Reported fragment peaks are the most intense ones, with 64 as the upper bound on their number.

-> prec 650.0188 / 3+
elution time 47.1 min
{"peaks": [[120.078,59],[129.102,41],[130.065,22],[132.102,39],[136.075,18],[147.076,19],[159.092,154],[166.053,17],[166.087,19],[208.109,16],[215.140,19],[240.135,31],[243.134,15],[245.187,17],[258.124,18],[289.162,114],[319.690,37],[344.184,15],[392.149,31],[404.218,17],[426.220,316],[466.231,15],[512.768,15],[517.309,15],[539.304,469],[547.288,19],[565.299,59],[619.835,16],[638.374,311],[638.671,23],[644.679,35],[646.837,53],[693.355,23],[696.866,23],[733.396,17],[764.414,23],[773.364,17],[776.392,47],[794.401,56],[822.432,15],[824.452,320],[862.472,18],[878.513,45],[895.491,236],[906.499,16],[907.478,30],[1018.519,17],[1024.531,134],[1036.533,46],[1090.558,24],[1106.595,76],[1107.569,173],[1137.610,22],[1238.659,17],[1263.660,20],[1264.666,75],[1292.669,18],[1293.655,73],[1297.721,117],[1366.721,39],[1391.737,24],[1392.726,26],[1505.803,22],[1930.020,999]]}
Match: QPEKVQTLEAWVIHGGR, secure, 99%
Mods: none
Elemental formula: C87H138N26O25
Mass error: +1.0 ppm
Matched intensity: 61%
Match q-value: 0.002
From protein: ADP-ribosyl cyclase/cyclic ADP-ribose hydrolase 1 (CD38, P28907)
Position in protein: 231-247
Species: Homo sapiens
Residues whose order the peaks leave open: Q1-K4, G15-R17
Peak annotations: 159.092 -> imm(W), 208.109 -> b2-H2O, 215.140 -> TL internal, 243.134 -> LE internal, 258.124 -> AW internal, 289.162 -> y3, 319.690 -> y6^2, 344.184 -> TLE internal, 404.218 -> y7-NH3^2, 426.220 -> y4, 466.231 -> b4-NH3, 512.768 -> y9^2, 539.304 -> y5, 565.299 -> b5-NH3, 619.835 -> y11^2, 638.374 -> y6, 646.837 -> b11-H2O^2, 693.355 -> b6-NH3, 696.866 -> b12-NH3^2, 733.396 -> y13^2, 794.401 -> b7-NH3, 824.452 -> y7, 895.491 -> y8, 906.499 -> b8-H2O, 907.478 -> b8-NH3, 1024.531 -> y9, 1036.533 -> b9-NH3, 1107.569 -> b10-NH3, 1137.610 -> y10, 1238.659 -> y11, 1292.669 -> b11-H2O, 1293.655 -> b11-NH3, 1366.721 -> y12, 1391.737 -> b12-H2O, 1392.726 -> b12-NH3, 1505.803 -> b13-NH3

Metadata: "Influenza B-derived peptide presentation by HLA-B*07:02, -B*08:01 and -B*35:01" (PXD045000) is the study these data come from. The biological material was derived from Homo sapiens. Proteolytic digestion was not part of the sample preparation. These spectra were measured on Q Exactive.